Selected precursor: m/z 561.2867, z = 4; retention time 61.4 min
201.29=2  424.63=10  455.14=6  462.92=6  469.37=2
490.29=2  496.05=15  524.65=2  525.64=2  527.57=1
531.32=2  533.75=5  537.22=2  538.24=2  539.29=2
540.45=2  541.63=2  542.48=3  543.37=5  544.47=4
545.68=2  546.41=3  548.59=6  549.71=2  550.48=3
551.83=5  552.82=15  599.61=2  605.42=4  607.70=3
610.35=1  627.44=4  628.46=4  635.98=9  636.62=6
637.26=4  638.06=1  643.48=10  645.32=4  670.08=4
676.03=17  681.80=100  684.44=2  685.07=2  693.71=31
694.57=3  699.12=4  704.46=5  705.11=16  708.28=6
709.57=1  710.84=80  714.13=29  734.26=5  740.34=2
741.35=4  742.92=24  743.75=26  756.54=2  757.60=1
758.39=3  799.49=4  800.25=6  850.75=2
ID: LSDNNTIVDGSNQKPHFSIR
Certainty: high, 99%
Close rivals: none found
Elemental formula: C95H152N30O33
Monoisotopic mass: 2241.1138 Da
Precursor error: +1.7 ppm
Bonds covered: 8 of 19
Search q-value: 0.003
Taxon: Saccharomyces cerevisiae
Observed mass: 2241.118 Da
What each peak is:
756.54,y6
635.98,y11²⁺
424.63,y11³⁺
693.71,y12²⁺
742.92,y13²⁺
496.05,y13³⁺
799.49,y14²⁺
643.48,y17³⁺
681.80,y18³⁺
710.84,y19³⁺
201.29,b2
645.32,b6
758.39,b7
743.75,b14²⁺
740.34,b7-H2O
741.35,b7-NH3
757.60,y6+i

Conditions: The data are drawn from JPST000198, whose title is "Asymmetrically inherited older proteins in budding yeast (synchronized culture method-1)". Sample source (organism): Saccharomyces cerevisiae. Experimental condition: material: mother cells; treatment: alpha-factor synchronization; time: one cell cycle after G1 release; fraction: fraction 16. Enzymatic digestion was performed using trypsin. The mass spectrometer was LTQ Orbitrap. Low-resolution MS/MS; allow 0.5 m/z on fragment masses.